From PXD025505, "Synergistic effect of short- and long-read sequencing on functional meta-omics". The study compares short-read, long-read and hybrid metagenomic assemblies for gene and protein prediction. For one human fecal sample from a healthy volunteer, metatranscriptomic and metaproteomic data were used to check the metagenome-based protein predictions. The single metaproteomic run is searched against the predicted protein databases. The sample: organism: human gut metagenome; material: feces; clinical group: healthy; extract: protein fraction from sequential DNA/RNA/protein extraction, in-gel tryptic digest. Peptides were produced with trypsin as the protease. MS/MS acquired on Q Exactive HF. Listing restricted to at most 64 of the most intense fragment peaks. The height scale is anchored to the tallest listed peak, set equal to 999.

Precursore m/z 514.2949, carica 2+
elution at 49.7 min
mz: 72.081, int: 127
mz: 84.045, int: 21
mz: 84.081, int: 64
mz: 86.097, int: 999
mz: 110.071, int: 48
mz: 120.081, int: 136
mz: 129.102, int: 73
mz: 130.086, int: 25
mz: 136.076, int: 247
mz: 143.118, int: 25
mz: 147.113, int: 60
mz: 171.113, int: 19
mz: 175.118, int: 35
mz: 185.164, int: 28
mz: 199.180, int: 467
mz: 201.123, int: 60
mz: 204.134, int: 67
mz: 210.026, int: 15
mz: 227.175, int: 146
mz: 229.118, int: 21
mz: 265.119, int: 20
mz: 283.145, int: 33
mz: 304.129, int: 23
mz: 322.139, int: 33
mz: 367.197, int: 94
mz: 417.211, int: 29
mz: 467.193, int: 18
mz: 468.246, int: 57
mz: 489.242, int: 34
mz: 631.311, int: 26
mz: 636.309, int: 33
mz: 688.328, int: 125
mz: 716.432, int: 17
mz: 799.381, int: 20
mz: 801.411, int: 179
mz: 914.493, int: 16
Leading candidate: IIIGYTYGK, 0.99
PTMs: none
Calculated mass: 1026.5750 Da
Precursor mass error: +0.3 ppm
Backbone bonds with an ion: 8 of 8
Observed mass: 1026.575 Da
Annotated peaks:
* 84.081 = immonium K-NH3
* 86.097 = immonium L/I
* 129.102 = y1-H2O
* 130.086 = y1-NH3
* 136.076 = immonium Y
* 143.118 = int. IG-CO
* 147.113 = y1
* 171.113 = int. IG
* 199.180 = a2
* 204.134 = y2
* 227.175 = b2
* 265.119 = int. YT
* 304.129 = int. GYT-H2O
* 322.139 = int. GYT
* 367.197 = y3
* 468.246 = y4
* 631.311 = y5
* 688.328 = y6
* 801.411 = y7
* 914.493 = y8